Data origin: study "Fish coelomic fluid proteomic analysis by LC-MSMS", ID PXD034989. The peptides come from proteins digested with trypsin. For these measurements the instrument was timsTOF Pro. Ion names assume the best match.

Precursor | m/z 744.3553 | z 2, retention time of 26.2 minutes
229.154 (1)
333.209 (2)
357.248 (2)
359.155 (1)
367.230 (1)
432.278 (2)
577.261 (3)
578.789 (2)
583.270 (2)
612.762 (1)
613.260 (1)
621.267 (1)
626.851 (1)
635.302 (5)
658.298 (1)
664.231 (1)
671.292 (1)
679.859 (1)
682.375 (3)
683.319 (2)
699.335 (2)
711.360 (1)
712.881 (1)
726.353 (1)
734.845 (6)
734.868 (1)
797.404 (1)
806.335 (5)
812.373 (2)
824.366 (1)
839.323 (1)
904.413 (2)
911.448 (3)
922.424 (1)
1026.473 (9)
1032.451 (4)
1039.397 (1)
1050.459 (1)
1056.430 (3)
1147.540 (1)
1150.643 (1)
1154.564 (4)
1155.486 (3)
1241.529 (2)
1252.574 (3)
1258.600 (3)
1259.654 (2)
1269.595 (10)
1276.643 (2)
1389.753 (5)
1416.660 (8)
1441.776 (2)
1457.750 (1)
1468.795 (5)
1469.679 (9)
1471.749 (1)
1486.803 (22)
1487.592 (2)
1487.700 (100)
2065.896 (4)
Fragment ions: y2-NH3 (229.154), y3 (333.209), internal DKD (359.155), y4 (432.278), b5 (577.261), b11-H2O++ (612.762), b11-NH3++ (613.260), y11++ (635.302), b12++ (671.292), y6 (682.375), y7 (797.404), b7 (806.335), y8 (911.448), y9 (1026.473), b9-NH3 (1039.397), b9 (1056.430), y10 (1154.564), b10 (1155.486), y11-NH3 (1252.574), y11 (1269.595), y12 (1416.660), precursor (1487.700)
Possible identities: {"AFDKDNDSYVSVK": 0.99}
Modifications: none
Share of listed intensity explained: 63%
Cleavages seen: 10 of 12
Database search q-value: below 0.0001
Residues whose order the peaks leave open: S8-Y9, S11-V12